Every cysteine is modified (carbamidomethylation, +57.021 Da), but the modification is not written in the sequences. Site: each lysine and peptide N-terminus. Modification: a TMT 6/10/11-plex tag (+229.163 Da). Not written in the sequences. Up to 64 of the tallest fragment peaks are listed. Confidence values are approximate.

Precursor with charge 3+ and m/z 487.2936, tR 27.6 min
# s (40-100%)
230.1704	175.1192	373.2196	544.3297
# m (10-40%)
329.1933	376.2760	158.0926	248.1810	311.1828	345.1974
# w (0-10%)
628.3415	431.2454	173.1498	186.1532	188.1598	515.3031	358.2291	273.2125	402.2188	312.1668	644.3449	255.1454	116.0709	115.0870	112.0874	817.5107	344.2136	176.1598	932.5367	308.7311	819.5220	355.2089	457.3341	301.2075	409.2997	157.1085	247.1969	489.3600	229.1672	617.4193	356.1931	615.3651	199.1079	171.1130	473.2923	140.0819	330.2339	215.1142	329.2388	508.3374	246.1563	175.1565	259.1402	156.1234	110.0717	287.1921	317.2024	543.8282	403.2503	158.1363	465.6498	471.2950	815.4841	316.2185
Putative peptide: NSIAKDPTR
Reliability: 98%
Formula: C57[13C]8H112N16[15N]2O19
Calculated mass: 1458.8560 Da
Error: +2.0 ppm
Matched intensity: 53%
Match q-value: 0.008
Neutral mass: 1458.859 Da
Ions assigned: 112.09 imm R-NH3, 157.11 y1-H2O, 158.09 y1-NH3, 175.12 y1, 230.17 tag ion, 259.14 y2-NH3, 316.22 a1, 344.21 b1, 355.21 y3-H2O, 356.19 y3-NH3, 373.22 y3, 403.25 a2, 431.25 b2, 544.33 b3, 615.37 b4

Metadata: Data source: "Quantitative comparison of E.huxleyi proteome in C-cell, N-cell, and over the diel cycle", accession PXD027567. organism=Emiliania huxleyi. Enzymatic digestion was performed using trypsin. Fragmentation: HCD; instrument: Q Exactive HF.